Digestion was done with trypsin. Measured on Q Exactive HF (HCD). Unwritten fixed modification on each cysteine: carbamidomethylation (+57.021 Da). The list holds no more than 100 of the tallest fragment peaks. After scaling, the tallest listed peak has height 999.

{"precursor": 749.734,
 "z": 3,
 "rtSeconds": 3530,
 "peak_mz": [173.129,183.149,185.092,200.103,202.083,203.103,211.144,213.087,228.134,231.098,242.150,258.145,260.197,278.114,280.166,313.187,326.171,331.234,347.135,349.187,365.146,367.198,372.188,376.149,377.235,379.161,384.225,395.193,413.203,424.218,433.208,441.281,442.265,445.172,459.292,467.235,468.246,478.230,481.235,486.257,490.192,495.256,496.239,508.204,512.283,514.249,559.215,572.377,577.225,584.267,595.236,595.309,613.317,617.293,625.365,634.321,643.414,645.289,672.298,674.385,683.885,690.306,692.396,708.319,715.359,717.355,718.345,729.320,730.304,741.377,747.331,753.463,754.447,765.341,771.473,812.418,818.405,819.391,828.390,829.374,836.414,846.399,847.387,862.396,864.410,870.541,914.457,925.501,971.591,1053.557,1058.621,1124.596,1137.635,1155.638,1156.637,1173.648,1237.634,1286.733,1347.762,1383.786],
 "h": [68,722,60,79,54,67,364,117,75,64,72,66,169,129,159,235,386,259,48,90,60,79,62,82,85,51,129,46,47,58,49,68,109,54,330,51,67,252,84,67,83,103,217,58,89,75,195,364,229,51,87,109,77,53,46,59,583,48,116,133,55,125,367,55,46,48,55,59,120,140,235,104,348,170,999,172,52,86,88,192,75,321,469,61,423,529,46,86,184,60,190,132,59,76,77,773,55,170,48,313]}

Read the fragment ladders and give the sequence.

The precursor is at m/z 749.734, its charge is 3+, and its neutral mass is 2246.180 Da.

Start at 19.018 (water plus a proton) and follow the y series from the C-terminus:
y2 260.197: +241.179 = a gap (could be K + L/I, in either order)
y3 331.234: +71.037 = A
y4 459.292: +128.058 = Q
y5 572.377: +113.085 = L/I
y6 643.414: +71.037 = A
y7 771.473: +128.059 = Q
y8 870.541: +99.068 = V
y9 971.591: +101.050 = T
y10 1058.621: +87.030 = S
y11 1173.648: +115.027 = possibly D
y12 1286.733: +113.085 = L/I
y13 1383.786: +97.053 = P
Subtracting the last y ion from MH+: 863.40 = an unresolved gap

b ladder as read from the N-terminus, with a proton (1.007) as the base:
b2 231.098: +230.091 = a gap (could be E + T, or M + V, in either order)
b4 508.204: +277.106 = a gap (could be N + Y, in either order)
b5 595.236: +87.032 = S
b6 708.319: +113.083 = L/I
b7 765.341: +57.022 = G
b8 864.410: +99.069 = V

Result: [gap 230.091][gap 277.106]SLGVPL[gap 115.027]STVQALQA[gap 241.179], incomplete where a mass is shown. Leu and Ile weigh the same, so both are written L.

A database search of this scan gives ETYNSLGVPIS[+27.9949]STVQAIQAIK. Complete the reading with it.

230.091 = ET (calculated 230.090)
277.106 = YN (calculated 277.106)
115.027 = S[+27.9949] (calculated 115.027)
241.179 = IK (calculated 241.179)
Total: 2246.179 Da calculated, 2246.180 Da from the precursor.

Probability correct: 0.90
Fragment annotation:
internal PI-CO	183.149
internal QA	200.103
internal NS	202.083
a2	203.103
internal PI	211.144
b2-H2O	213.087
internal VQ	228.134
b2	231.098
internal IQ	242.150
internal SLG	258.145
y2	260.197
internal YN	278.114
internal QAI	313.187
internal PIS[+27.9949]	326.171
y3	331.234
internal YNS-H2O	347.135
internal YNS	365.146
internal NSLG	372.188
b3-H2O	376.149
internal TYN	379.161
internal AIQA	384.225
internal PIS[+27.9949]S	413.203
y4-H2O	441.281
y4-NH3	442.265
y4	459.292
internal YNSL	478.230
b4-H2O	490.192
b4	508.204
internal PIS[+27.9949]ST	514.249
y5	572.377
b5-H2O	577.225
b5	595.236
internal PIS[+27.9949]STV	613.317
y6	643.414
y13-NH3 2+	683.885
b6-H2O	690.306
y13 2+	692.396
b6	708.319
b7-H2O	747.331
y7-NH3	754.447
b7	765.341
y7	771.473
a8	836.414
b8-H2O	846.399
b8-NH3	847.387
b8	864.410
y8	870.541
y9	971.591
y10	1058.621
y11-H2O	1155.638
y11-H2O isotope	1156.637
y11	1173.648
y12	1286.733
y13	1383.786